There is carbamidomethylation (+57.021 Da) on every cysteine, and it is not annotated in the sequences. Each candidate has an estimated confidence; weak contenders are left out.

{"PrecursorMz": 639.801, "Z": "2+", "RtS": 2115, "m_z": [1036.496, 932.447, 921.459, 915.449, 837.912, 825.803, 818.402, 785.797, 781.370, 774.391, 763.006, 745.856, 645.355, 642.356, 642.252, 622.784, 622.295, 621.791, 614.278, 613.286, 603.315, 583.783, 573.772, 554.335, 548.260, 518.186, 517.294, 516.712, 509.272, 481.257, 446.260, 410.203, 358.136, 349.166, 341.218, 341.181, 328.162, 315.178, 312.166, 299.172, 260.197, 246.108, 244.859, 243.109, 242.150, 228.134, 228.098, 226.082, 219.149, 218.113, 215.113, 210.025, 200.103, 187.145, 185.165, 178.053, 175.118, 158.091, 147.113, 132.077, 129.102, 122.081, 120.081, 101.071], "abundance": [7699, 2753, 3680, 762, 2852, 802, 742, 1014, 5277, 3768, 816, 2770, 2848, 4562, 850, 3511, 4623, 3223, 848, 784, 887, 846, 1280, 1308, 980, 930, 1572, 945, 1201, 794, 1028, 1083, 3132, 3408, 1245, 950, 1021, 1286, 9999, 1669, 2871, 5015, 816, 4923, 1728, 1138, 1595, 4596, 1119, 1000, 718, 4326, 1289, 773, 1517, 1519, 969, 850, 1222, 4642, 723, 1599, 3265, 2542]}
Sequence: NQDFEQAGELK
Estimated confidence: 99%
Molecular formula: C54H83N15O21; Monoisotopic mass: 1277.5888 Da; Explained intensity: 33%; Bonds covered: 8 of 10; Measured neutral mass: 1277.587 Da
What each peak is:
101.07 immonium Q
120.08 immonium F
129.10 y1-H2O
147.11 y1
215.11 a2
226.08 b2-NH3
243.11 b2
260.20 y2
358.14 b3
446.26 y4
517.29 y5
573.77 y10-H2O^2+
645.36 y6
774.39 y7
921.46 y8
1036.50 y9

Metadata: Sample from Synechocystis sp. PCC 6803 substr. GT-S. Experimental condition: treatment: BS3 chemical cross-linking. Digest: trypsin. Tandem mass spectra were obtained on Q Exactive HF.